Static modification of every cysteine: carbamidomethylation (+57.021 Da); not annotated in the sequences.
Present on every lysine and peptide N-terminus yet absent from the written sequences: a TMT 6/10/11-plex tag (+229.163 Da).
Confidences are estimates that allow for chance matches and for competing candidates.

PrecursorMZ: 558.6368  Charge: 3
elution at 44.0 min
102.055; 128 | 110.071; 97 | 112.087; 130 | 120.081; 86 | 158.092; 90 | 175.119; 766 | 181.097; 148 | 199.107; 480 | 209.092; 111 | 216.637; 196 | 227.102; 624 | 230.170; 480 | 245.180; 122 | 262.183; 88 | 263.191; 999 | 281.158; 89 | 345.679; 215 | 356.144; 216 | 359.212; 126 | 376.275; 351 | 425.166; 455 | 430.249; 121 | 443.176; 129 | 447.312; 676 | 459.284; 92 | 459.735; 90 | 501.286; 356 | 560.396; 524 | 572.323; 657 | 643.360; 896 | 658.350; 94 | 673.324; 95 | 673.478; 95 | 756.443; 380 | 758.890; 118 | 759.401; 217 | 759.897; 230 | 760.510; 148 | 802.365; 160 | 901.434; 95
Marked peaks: y1 = 175.119, y3^2 = 216.637, y4^2 = 281.158, y5^2 = 345.679, y7^2 = 459.735, y12^2 = 658.350, b1 = 359.212, b2 = 430.249, b3 = 501.286, b4 = 572.323, b5 = 643.360, b6 = 756.443, y1-17 = 158.092, y5-17 = 673.324, y6-17 = 802.365, y7-17 = 901.434, imm. E = 102.055, imm. R-17 = 112.087, intact tag = 230.170
Matches:
  EAAAALVEEETRR: 99%
Modified residues: only the fixed ones | Elemental formula: C67[13C]4H121N20[15N]O25 | Calculated mass: 1672.8947 Da | Matched intensity: 46% | Species: Mus musculus | Neutral mass: 1672.889 Da | Order not shown by the fragments: V7-E8, T11-R12

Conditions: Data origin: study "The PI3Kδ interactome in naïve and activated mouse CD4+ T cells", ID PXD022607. Source organism: Mus musculus. The sample: material: CD4+ T cell blasts; extract: streptavidin affinity purification; mixed: p110δ-AviTag vs control pull-down, unstimulated vs TCR-stimulated. The peptides come from proteins digested with trypsin. The spectra come from Q Exactive Plus, and fragmentation was by HCD.